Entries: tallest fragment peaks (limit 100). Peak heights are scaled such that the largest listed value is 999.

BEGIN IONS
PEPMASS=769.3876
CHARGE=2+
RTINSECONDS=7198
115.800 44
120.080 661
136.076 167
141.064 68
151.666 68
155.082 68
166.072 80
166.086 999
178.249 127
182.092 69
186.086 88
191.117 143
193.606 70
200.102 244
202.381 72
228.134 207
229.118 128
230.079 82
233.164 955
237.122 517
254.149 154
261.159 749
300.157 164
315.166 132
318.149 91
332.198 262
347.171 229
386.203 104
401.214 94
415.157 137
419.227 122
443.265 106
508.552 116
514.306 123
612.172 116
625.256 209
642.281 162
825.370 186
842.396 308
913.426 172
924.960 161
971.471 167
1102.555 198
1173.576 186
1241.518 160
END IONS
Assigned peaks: y1 = 166.086 | y2 = 237.122 | b2 = 261.159 | b3 = 332.198 | b4 = 419.227 | b10 = 1102.555 | b11 = 1173.576 | y3-18 = 347.171 | b4-18 = 401.214 | b5-18 = 514.306 | b9-17 = 971.471 | a2 = 233.164 | int(NA) = 186.086 | int(AQ) = 200.102 | int(LN) = 228.134 | int(LD) = 229.118 | int(SLN) = 315.166 | int(ASLN) = 386.203 | int(DNNA) = 415.157 | imm F = 120.080
Rank 1: FLASLNLDNNAQAF - 0.99
Molecular formula: C69H104N18O22
Mass error: +2.2 ppm
Intensity explained: 67%
Cleavages seen: 7 of 13
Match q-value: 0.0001
Protein match: Putative dipeptidase SAV1751 (SAV1751, Q7A2R1)
Residues: 286-299
Organism: Staphylococcus aureus
Observed mass: 1536.761 Da
Peptide ends: one end was not made by the enzyme
Order not shown by the fragments: F1-L2, L5-N10

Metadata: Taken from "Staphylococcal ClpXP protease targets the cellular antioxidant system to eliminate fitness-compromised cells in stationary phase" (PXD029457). Sample species: Staphylococcus aureus. The peptides result from digestion with trypsin. For these measurements the instrument was Orbitrap Fusion Lumos.